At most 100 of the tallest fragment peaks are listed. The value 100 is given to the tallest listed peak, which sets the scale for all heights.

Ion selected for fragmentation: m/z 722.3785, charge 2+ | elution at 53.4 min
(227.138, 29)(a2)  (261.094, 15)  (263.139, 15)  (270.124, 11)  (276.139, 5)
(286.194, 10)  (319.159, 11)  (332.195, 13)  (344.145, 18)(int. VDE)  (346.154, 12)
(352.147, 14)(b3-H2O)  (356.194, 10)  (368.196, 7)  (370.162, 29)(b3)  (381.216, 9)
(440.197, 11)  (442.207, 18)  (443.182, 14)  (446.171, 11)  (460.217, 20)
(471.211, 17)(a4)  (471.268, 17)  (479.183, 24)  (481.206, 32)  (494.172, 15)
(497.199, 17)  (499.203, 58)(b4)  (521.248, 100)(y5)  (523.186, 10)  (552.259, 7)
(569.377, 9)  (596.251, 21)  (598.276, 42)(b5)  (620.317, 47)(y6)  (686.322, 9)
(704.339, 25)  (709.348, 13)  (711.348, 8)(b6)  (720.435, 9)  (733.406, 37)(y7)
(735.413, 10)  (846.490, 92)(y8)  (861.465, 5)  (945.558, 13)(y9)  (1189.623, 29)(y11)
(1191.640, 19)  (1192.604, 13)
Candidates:
* (+26.02)-EVDEVLLVGGMTR (90%)
Mods: an acetaldehyde adduct on the N-terminus | Calculated mass: 1442.7439 Da | Precursor mass error: -1.0 ppm | Intensity explained: 54% | Bonds covered: 7 of 12 | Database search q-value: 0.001 | Order not shown by the fragments: E1-V2, G9-R13

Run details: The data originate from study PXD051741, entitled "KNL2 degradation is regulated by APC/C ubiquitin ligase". Derived from Arabidopsis thaliana. Digestion: trypsin. Acquisition was done on maXis.